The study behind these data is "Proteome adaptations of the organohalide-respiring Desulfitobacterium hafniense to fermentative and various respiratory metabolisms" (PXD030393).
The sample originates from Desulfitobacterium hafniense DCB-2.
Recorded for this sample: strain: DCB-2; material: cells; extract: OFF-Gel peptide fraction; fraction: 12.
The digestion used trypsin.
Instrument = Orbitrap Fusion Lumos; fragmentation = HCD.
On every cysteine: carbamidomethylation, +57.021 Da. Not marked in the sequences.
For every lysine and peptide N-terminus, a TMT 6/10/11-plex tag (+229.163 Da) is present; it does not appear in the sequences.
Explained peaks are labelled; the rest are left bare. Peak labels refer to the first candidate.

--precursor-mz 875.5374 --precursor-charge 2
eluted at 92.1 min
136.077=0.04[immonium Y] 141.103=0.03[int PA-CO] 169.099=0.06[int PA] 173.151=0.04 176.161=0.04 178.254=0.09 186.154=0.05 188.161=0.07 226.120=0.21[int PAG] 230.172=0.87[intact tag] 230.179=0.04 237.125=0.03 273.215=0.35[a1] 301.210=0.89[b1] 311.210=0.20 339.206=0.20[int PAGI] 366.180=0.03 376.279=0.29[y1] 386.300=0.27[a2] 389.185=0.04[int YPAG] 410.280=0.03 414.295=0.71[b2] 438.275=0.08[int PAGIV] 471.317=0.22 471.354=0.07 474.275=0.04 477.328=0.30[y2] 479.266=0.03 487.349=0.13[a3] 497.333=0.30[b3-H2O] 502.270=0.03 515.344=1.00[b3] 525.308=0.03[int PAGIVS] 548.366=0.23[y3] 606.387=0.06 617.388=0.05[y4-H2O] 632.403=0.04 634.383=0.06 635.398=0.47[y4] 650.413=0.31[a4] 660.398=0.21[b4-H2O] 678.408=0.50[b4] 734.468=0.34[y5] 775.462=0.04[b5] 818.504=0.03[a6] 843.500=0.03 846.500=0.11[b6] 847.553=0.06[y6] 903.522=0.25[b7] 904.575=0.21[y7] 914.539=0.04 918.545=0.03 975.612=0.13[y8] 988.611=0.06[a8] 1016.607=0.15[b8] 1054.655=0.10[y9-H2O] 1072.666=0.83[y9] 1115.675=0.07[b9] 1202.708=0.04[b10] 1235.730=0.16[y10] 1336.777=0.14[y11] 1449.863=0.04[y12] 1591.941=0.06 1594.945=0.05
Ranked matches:
- AITYPAGIVSATK (confidence 0.99)
Modified residues: only the fixed ones; Calculated monoisotopic mass: 1749.0442 Da; From protein: Molybdenum ABC transporter, periplasmic molybdate-binding protein (Dhaf_4560, B8FWR3)